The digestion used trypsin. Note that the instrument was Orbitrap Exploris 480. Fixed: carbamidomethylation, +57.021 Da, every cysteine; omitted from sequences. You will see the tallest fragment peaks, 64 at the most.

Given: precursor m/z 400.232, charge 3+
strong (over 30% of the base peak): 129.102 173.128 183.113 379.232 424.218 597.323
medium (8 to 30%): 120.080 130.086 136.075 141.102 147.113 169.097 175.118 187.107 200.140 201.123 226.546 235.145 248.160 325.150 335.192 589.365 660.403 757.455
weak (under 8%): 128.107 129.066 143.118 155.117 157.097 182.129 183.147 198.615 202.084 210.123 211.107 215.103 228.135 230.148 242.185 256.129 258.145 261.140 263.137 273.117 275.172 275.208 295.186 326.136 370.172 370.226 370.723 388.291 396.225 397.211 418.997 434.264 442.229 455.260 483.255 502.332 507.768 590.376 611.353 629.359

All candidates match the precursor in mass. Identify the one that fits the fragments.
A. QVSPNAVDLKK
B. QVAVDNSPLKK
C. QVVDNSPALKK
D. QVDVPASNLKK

Pick D, QVDVPASNLKK.

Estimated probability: 99%
Marked peaks: y1 at 147.113 | y2 at 275.208 | y3 at 388.291 | y4 at 502.332 | y5 at 589.365 | y5^2+ at 295.186 | y6 at 660.403 | y7 at 757.455 | y7^2+ at 379.232 | b2 at 228.135 | b4 at 442.229 | y1-18 at 129.102 | y1-17 at 130.086 | y7-18^2+ at 370.226 | b2-18 at 210.123 | b2-17 at 211.107 | b3-18 at 325.150 | b3-17 at 326.136 | b4-18 at 424.218 | a2 at 200.140 | int. PAS at 256.129 | int. ASN at 273.117 | int. PASN at 370.172 | int. PASNL at 483.255 | int. PASNLK at 611.353